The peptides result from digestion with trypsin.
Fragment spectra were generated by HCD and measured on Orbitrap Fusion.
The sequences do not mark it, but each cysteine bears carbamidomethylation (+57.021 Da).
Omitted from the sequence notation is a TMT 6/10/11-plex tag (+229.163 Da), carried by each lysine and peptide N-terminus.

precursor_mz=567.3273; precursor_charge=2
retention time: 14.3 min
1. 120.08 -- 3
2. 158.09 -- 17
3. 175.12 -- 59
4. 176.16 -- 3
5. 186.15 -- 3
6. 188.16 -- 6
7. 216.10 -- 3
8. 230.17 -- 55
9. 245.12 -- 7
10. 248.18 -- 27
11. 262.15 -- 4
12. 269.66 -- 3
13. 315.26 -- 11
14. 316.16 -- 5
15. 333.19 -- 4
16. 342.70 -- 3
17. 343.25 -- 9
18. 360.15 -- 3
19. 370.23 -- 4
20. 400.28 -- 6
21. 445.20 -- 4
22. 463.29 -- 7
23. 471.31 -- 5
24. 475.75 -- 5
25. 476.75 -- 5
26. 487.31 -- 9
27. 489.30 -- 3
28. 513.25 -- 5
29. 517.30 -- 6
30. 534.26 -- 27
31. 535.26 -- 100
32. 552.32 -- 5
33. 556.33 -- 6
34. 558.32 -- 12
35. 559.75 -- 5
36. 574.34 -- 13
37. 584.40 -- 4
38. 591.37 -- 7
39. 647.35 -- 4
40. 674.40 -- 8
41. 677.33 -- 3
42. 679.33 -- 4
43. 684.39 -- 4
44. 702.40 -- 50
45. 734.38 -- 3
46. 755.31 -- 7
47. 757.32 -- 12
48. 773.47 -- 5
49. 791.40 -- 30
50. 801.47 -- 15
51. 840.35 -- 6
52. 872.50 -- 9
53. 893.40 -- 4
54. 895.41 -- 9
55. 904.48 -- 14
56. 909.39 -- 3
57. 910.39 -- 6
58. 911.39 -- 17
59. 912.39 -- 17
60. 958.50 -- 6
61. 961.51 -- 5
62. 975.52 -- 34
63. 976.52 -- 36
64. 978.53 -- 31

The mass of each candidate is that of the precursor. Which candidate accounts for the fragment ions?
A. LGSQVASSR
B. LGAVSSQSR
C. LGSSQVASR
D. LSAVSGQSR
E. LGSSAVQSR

C
Number of matched b and y ions: 9 for A, 8 for B, 13 for C, 6 for D and 10 for E.

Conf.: 99%
Peak annotations: 175.12 (y1), 262.15 (y2), 333.19 (y3), 647.35 (y6), 734.38 (y7), 791.40 (y8), 343.25 (b1), 400.28 (b2), 487.31 (b3), 574.34 (b4), 702.40 (b5), 801.47 (b6), 872.50 (b7), 158.09 (y1-NH3), 245.12 (y2-NH3), 316.16 (y3-NH3), 556.33 (b4-H2O), 684.39 (b5-H2O), 315.26 (a1), 674.40 (a5), 773.47 (a6), 558.32 (precursor-H2O++), 360.15 (internal-GSSQ), 230.17 (cleaved tag)